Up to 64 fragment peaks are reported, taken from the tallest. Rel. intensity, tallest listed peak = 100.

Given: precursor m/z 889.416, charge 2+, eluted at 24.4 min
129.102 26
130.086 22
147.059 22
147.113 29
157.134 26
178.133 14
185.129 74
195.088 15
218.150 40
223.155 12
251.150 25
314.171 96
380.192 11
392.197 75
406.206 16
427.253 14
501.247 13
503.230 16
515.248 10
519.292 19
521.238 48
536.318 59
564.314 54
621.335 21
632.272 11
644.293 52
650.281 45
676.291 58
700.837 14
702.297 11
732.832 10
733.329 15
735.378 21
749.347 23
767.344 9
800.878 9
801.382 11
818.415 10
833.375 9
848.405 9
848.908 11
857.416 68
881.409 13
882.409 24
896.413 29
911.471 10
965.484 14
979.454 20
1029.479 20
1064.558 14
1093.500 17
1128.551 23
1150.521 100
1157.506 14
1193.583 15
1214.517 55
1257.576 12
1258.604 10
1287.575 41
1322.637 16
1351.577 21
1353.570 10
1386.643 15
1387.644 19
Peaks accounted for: y1 at 147.113, y2 at 218.150, y3 at 392.197, y4 at 521.238, y5 at 650.281, y6 at 749.347, y7 at 896.413, y9 at 1157.506, y10 at 1214.517, y11 at 1351.577, y11++ at 676.291, y12++ at 732.832, b2 at 185.129, b3 at 314.171, b4 at 427.253, b5 at 564.314, b6 at 621.335, b7 at 735.378, b8 at 882.409, b9 at 1029.479, b9++ at 515.248, b10 at 1128.551, b12 at 1386.643, y1-H2O at 129.102, y1-NH3 at 130.086, y4-H2O at 503.230, y5-H2O at 632.272, y8-CH4SO at 979.454, y9-CH4SO at 1093.500, y10-CH4SO at 1150.521, y11-CH4SO at 1287.575, y11-CH4SO++ at 644.293, y12-CH4SO++ at 700.837, b8-CH4SO at 818.415, b9-CH4SO at 965.484, b10-CH4SO at 1064.558, b12-CH4SO at 1322.637, a2 at 157.134, a5 at 536.318, precursor-CH4SO++ at 857.416, internal HG at 195.088, internal LH-CO at 223.155, internal LH at 251.150, internal ELH at 380.192, y12++ M+1 at 733.329, b12 M+1 at 1387.644
Interpretation: LAELHGNM(ox)FVEEC(pam)AK
ID confidence: 0.90
Mods: oxidation on M8 and propionamide on C13
Explained intensity: 87%
Backbone bonds with an ion: 13 of 14
Protein: NAD-dependent protein deacylase sirtuin-6 (SIRT6, Q8N6T7)
Protein positions: 129-143
Protein's organism: Homo sapiens

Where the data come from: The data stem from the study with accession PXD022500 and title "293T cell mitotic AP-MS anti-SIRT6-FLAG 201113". The sample is from Homo sapiens. Sample conditions: strain: HEK293T; material: cells; treatment: paclitaxel (mitotic arrest); time: mitosis; medium: DMEM with 10% fetal bovine serum; extract: anti-FLAG immunoprecipitation, in-gel digest. The digest was prepared with trypsin. How were the spectra acquired? On Q Exactive HF, using HCD.